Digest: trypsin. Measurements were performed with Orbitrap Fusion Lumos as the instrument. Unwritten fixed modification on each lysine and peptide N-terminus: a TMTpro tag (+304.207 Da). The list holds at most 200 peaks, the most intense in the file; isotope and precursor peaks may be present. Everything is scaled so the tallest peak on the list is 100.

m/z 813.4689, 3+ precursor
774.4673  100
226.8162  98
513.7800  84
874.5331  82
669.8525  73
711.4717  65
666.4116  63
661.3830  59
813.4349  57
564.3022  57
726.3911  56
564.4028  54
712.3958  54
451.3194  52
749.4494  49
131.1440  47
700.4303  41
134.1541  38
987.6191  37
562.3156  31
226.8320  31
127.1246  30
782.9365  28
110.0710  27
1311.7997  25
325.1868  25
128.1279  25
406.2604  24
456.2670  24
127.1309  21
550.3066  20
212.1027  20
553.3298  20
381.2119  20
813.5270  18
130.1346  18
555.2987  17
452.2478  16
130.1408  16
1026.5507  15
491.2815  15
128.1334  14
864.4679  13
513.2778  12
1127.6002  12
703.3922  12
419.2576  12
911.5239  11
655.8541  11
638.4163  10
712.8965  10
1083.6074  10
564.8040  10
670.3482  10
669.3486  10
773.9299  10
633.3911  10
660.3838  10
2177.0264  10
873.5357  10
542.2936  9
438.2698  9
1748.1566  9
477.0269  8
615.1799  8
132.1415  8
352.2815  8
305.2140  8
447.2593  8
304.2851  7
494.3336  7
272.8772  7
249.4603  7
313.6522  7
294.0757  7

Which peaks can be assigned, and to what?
[(110.07, "H immonium"), (127.12, "reporter ion"), (127.13, "reporter ion"), (128.13, "reporter ion"), (128.13, "reporter ion"), (130.13, "reporter ion"), (130.14, "reporter ion"), (131.14, "reporter ion"), (132.14, "reporter ion"), (134.15, "reporter ion"), (212.10, "internal PN"), (305.21, "whole tag"), (325.19, "internal PNI"), (438.27, "internal PNIL"), (447.26, "b6-H2O++"), (451.32, "y1"), (456.27, "b6++"), (491.28, "b2"), (513.78, "b7++"), (555.30, "b8-H2O++"), (562.32, "b3"), (564.30, "b8++"), (564.40, "y2"), (564.80, "b8++ isotope"), (633.39, "a4"), (661.38, "b4"), (669.85, "b10++"), (670.35, "b10++ isotope"), (711.47, "y3"), (726.39, "b11++"), (773.93, "b12-H2O++"), (774.47, "b5"), (782.94, "b12++"), (864.47, "b13++"), (874.53, "y4"), (911.52, "b6"), (987.62, "y5"), (1026.55, "b7"), (1127.60, "b8"), (1311.80, "y8")]

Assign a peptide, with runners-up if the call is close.
ADAVLHDTPNILYFIK
Probability correct: 99%
Alternative assignments: nothing close

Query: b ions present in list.
b2, b3, b4, b5, b6, b7, b8, b10, b11, b12 and b13.

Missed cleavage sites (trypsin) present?
No site was missed.

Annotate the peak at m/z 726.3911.
m/z 726.3911 represents b11++, namely the first 11 residues (ADAVLHDTPNI), charge 2+.